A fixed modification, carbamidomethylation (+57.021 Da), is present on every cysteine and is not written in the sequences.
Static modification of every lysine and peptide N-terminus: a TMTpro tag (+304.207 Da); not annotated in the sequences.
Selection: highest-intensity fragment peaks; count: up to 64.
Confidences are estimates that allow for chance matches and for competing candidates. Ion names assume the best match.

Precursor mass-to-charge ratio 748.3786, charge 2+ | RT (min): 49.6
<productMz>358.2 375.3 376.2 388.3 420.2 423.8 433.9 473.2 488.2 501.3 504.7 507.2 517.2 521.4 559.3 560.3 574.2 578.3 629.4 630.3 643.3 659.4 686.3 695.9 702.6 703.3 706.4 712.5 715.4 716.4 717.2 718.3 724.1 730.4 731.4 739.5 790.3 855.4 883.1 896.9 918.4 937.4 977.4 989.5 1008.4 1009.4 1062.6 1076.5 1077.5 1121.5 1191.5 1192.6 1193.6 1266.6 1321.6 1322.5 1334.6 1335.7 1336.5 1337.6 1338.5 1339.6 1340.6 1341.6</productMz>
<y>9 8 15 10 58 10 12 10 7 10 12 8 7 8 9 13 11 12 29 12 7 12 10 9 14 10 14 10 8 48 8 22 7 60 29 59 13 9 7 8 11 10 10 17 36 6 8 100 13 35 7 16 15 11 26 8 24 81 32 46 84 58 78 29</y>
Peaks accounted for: 1076.5 y10; 739.5 p-H2O^2+; 420.2 b1; 1008.4 b7; 1121.5 b8; 1321.6 b10; 989.5 y9; 1192.6 b9; 1193.6 b9 13C; 706.4 b4; 560.3 b3-H2O; 790.3 y7; 1077.5 y10 13C; 578.3 b3; 918.4 y8; 937.4 b6; 559.3 y5; 358.2 y3-NH3; 1322.5 b10 13C; 375.3 y3; 507.2 b2; 488.2 y4; 1009.4 b7 13C
Rank 1: DSAQCAAIAER, almost certain
PTMs: only the fixed ones | Chemical formula: C54[13C]7H103N17[15N]2O22S | Calculated monoisotopic mass: 1494.7421 Da | Precursor mass error: +0.3 ppm | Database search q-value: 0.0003 | Species: Homo sapiens | Order not shown by the fragments: C5-A6

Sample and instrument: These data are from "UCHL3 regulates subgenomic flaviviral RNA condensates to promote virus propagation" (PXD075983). Species: Homo sapiens. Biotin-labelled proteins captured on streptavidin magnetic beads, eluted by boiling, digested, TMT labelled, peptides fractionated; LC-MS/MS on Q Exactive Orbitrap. Conditions of this sample: strain: HEK293; material: streptavidin pulldown of cell lysate; extract: biotinylated proteins (BASU proximity labelling, streptavidin enrichment); mixed conditions: ZIKV sfRNA-BoxB or control RNA motif, Zika virus or mock infection. The enzyme used for digestion was trypsin. The instrument in this experiment was Q Exactive HF; ions were fragmented by CID. Fragments were measured at unit resolution, so match them within 0.5 m/z.